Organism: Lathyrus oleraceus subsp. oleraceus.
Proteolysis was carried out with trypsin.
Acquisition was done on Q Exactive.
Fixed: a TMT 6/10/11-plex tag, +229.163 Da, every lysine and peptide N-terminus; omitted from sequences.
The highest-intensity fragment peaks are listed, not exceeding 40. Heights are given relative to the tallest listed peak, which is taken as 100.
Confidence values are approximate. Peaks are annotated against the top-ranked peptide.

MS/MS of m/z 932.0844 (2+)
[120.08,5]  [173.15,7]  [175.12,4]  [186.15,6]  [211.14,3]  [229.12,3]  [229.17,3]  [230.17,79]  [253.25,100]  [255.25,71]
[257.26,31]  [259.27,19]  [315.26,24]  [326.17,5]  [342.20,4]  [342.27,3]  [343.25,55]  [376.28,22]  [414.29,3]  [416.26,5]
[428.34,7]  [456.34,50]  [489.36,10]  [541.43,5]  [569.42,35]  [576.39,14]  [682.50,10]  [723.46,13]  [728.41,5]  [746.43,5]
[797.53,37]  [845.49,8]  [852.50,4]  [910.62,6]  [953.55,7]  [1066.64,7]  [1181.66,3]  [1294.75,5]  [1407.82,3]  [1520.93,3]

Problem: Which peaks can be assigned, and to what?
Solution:
y1 +K	376.28
y2 +L	489.36
y3 +S	576.39
y4 +F	723.46
y5 +E	852.50
y6 +T	953.55
y7 +L	1066.64
y8 +D	1181.66
y9 +L	1294.75
y10 +L	1407.82
b1 +L	343.25
b2 +L	456.34
b3 +L	569.42
b4 +L	682.50
b5 +D	797.53
b6 +L	910.62
a1	315.26
a2	428.34
a3	541.43
int(LD)	229.12
int(LLD)	342.20
imm(F)	120.08
intact tag	230.17

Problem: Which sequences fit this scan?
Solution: LLLLDLTEFSLK
Conf.: very high
Alternative assignments: none

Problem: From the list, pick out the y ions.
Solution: y1, y2, y3, y4, y5, y6, y7, y8, y9 and y10.

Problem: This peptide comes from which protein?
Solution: AAA+ ATPase domain-containing protein (KIW84_070795, A0A9D4VH48, Pisum sativum), residues 135 to 146.

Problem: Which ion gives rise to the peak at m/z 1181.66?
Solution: The ion at m/z 1181.66 is y8, corresponding to the last 8 residues (DLTEFSLK), charge 1+.